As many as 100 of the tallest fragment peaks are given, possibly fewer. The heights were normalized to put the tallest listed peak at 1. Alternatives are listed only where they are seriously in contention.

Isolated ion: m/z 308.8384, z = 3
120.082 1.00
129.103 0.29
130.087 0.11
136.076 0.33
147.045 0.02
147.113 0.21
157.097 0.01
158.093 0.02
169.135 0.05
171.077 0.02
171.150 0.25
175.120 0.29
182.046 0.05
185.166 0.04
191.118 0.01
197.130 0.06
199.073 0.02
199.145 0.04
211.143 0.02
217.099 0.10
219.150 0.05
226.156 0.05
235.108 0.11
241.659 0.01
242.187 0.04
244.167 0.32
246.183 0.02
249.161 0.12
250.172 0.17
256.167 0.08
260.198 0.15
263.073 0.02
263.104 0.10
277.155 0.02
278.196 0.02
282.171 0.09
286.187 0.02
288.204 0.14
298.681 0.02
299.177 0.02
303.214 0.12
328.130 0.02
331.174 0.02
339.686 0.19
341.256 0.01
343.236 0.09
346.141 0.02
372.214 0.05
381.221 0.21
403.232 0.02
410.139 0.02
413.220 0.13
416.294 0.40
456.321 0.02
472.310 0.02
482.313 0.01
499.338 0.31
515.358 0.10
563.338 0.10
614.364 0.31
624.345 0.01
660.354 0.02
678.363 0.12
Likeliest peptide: VFDM[Oxidation]LKR - 99%
Chemical formula: C41H69N11O11S
Explained intensity: 52%
Cleavages seen: 6 of 6
Matched peaks:
mz,ion
120.08,immonium F
158.09,y1-NH3
175.12,y1
219.15,a2
250.17,y4-CH4SO^2
282.17,y4^2
286.19,y2-NH3
303.21,y2
331.17,y5-NH3^2
339.69,y5^2
381.22,y6-CH4SO^2
410.14,internal FDM[Oxidation]
413.22,y6^2
416.29,y3
499.34,y4-CH4SO
563.34,y4
614.36,y5-CH4SO
660.35,y5-H2O
678.36,y5

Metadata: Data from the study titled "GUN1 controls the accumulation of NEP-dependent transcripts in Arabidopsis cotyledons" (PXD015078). Sample from Arabidopsis thaliana. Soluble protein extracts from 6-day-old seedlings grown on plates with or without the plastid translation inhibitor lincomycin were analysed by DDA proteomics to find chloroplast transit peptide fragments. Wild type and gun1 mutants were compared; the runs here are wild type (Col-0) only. Sample conditions: strain: Col-0; genotype: wild type; material: seedlings (cotyledons); treatment: lincomycin; time: 6 days after sowing; extract: soluble protein fraction. Digestion enzyme: trypsin. The experiment used Q Exactive as its mass spectrometer.